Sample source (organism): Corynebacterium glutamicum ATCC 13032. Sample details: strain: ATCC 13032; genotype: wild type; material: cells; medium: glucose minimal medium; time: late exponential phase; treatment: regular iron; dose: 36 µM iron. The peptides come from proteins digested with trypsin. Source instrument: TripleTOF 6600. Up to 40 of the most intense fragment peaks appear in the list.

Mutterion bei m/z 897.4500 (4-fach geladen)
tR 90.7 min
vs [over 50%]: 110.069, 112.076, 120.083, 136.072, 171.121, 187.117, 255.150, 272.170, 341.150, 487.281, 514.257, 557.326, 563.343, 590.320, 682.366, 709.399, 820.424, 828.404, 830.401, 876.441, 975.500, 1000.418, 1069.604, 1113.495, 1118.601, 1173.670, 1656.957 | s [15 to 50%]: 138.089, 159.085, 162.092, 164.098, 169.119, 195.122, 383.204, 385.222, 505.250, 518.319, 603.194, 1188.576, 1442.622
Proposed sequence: LQLAHVAEAQGIVAAETIAGAETQTLGDYMMMPR (low)
Fragment annotation:
110.069	imm H
255.150	y2-17
272.170	y2
1000.418	y8
1113.495	y9
1118.601	b11